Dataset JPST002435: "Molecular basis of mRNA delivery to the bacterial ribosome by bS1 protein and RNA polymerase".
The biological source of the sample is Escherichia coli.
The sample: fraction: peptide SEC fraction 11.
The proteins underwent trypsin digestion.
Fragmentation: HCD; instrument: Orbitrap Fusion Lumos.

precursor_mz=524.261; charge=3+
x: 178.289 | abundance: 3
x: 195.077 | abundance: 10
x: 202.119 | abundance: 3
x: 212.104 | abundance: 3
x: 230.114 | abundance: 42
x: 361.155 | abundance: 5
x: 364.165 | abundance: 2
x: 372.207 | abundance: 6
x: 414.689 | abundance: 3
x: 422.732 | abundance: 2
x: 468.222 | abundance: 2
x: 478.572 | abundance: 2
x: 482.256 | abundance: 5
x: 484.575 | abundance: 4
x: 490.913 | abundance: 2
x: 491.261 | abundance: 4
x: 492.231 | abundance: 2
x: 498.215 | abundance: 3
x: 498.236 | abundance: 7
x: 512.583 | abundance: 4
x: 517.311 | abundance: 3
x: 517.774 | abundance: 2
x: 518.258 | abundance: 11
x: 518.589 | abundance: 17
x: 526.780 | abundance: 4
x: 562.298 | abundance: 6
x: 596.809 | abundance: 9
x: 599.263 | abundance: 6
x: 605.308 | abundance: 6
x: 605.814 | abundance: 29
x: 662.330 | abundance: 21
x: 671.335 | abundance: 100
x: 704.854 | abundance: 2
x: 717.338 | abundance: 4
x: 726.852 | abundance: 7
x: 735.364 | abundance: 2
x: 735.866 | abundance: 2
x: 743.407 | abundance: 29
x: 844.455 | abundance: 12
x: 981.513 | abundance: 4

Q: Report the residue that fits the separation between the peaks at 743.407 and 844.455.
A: It works out to 101.048, which fits threonine (T) (residue mass 101.048).

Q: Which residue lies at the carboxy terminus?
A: Arginine [R].

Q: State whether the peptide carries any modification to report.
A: No modifications to list.

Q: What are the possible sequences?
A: TQMSAAHTPEQITR
Assignment confidence: firm

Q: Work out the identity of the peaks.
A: a2 (202.119); b2-H2O (212.104); b2 (230.114); b3 (361.155); b7(2+) (364.165); y6(2+) (372.207); b8(2+) (414.689); y7(2+) (422.732); y8-H2O(2+) (482.256); y8(2+) (491.261); y4 (517.311); y9-H2O(2+) (517.774); precursor-H2O(3+) (518.258); precursor-NH3(3+) (518.589); y9(2+) (526.780); y10(2+) (562.298); y11-H2O(2+) (596.809); y11(2+) (605.814); y12-H2O(2+) (662.330); y12(2+) (671.335); y13-NH3(2+) (726.852); y13(2+) (735.364); y13(2+) iso1 (735.866); y6 (743.407); y7 (844.455); y8 (981.513)

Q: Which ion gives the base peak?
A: The ion at m/z 671.335 is y12(2+), corresponding to the last 12 residues (MSAAHTPEQITR), charge 2+.

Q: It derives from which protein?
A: 2-amino-3-ketobutyrate coenzyme A ligase (kbl, P0AB78), residues 369 to 382.

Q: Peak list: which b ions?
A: b2, b3, b7 and b8.

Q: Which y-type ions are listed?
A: y4, y6, y7, y8, y9, y10, y11, y12 and y13.